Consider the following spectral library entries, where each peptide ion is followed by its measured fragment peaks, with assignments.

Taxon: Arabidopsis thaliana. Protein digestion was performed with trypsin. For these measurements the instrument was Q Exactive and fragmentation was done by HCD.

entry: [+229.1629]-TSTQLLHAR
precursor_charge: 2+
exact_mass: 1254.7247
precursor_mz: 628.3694
110.071 <410> = Imm-H
173.445 <123>
173.464 <93>
175.119 <591> = y1
188.159 <74>
209.102 <83> = int. HA
230.169 <506> = tag ion
246.155 <131> = y2
248.179 <155>
251.150 <62> = int. LH
303.221 <79> = a1
323.181 <68>
331.217 <140> = b1
366.187 <209> = y3-NH3
383.214 <93> = y3
491.798 <63>
496.299 <94> = y4
505.792 <177> = b7++
541.318 <74> = b8++
595.848 <205>
598.356 <111>
606.359 <279>
611.340 <66>
617.336 <63>
619.365 <367> = parent-H2O++
619.859 <729> = parent-NH3++
647.357 <413> = b4
732.446 <93> = a5
760.439 <640> = b5
838.492 <125> = y7
873.524 <797> = b6
908.502 <62> = y8-NH3
925.519 <375> = y8
982.580 <67> = a7
1010.581 <177> = b7
1026.574 <295>
1080.600 <86>
1081.600 <136>
1097.605 <298>
1098.607 <999>
Probability: 0.99

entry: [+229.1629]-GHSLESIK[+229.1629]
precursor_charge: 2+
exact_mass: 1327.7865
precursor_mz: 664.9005
176.159 <37>
188.159 <41>
225.099 <36> = int. HS
230.170 <563> = tag ion
259.195 <54> = a1
287.191 <209> = b1
376.275 <427> = y1
396.255 <181> = a2
424.250 <275> = b2
483.289 <75> = a3
489.360 <150> = y2
511.282 <264> = b3
521.808 <65> = y7++
576.391 <382> = y3
586.338 <64>
596.374 <86> = a4
606.355 <46> = b4-H2O
624.366 <211> = b4
649.896 <50>
655.896 <324> = parent-H2O++
705.434 <304> = y4
725.414 <68> = a5
753.410 <359> = b5
812.447 <55> = a6
818.518 <223> = y5
822.433 <94> = b6-H2O
840.440 <223> = b6
905.551 <442> = y6
907.536 <40>
925.527 <86> = a7
935.516 <73> = b7-H2O
953.525 <169> = b7
971.538 <84>
1042.608 <126> = y7
1099.630 <236>
1153.658 <108>
1154.656 <113>
1156.665 <74>
1170.669 <422>
1171.668 <999>
Probability: 0.99

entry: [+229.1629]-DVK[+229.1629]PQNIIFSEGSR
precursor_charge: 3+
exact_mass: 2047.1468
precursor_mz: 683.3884
120.079 <103> = Imm-F
173.447 <125>
175.119 <283> = y1
230.170 <510> = tag ion
248.180 <177>
319.172 <218> = y3
345.196 <276> = b1
376.275 <115>
387.265 <86>
401.266 <290> = b3++
499.820 <104>
513.819 <176> = b5++
535.246 <86> = y5
570.842 <569> = b6++
613.388 <253>
627.384 <485> = b7++
631.352 <376>
644.397 <119>
674.880 <107>
675.391 <152>
677.379 <108> = parent-H2O+++
677.715 <348> = parent-NH3+++
678.392 <127>
757.459 <154> = b9++
795.397 <309> = y7
801.492 <93>
802.947 <100> = y12++
852.490 <207> = y13++
908.488 <139> = y8
909.478 <93>
910.004 <161>
910.489 <107>
936.994 <88>
937.526 <111> = b13++
938.012 <157>
945.520 <271>
946.021 <659>
946.518 <999>
1022.520 <149> = y9
1247.633 <460> = y11
Probability: 0.99

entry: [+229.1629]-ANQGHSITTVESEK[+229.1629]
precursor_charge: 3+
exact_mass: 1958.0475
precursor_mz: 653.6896
110.071 <110> = Imm-H
143.118 <356>
204.134 <182>
230.170 <169> = tag ion
317.218 <140>
355.201 <208>
369.197 <247> = b5++
376.275 <136> = y1
398.716 <110>
403.708 <345> = b6-H2O++
412.714 <450> = b6++
446.253 <91>
460.250 <131> = b7-H2O++
469.253 <81> = b7++
505.318 <80> = y2
510.774 <152> = b8-H2O++
519.322 <127>
519.835 <99>
523.298 <79>
552.293 <198>
561.299 <117> = b9-H2O++
567.849 <731>
568.350 <999>
592.348 <268> = y3
600.331 <242> = b4
630.891 <100>
631.359 <121>
721.392 <362> = y4
732.408 <79>
737.388 <59> = b5
820.462 <199> = y5
860.466 <116>
921.509 <191> = y6
961.518 <69>
989.509 <348>
1022.557 <251> = y7
1037.641 <360>
1102.593 <97>
1134.692 <148>
1135.682 <179>
Probability: 0.99

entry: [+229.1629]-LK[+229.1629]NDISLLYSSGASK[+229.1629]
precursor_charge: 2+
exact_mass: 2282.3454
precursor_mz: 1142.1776
173.457 <289>
230.170 <999> = tag ion
315.257 <99> = a1
343.254 <136> = b1
376.275 <330> = y1
463.304 <350> = y2
534.348 <111> = y3
591.365 <209> = y4
621.898 <79> = b7++
622.396 <87> = b7++ isotope
678.406 <320> = y5
700.512 <255> = b2
765.429 <467> = y6
766.443 <187>
814.551 <170> = b3
928.491 <371> = y7
929.587 <991> = b4
971.063 <162> = y14++
971.547 <179>
1041.573 <206> = y8
1042.660 <261> = b5
1063.129 <76>
1063.616 <113>
1064.125 <216>
1119.181 <73>
1124.657 <86>
1127.175 <113>
1129.695 <250> = b6
1133.182 <442> = parent-H2O++
1134.650 <232>
1154.661 <118> = y9
1214.797 <111>
1241.699 <243> = y10
1242.730 <295>
1243.780 <167>
1354.770 <344> = y11
1355.829 <452>
1470.807 <79>
1518.937 <100> = b9
1606.966 <98>
Probability: 0.99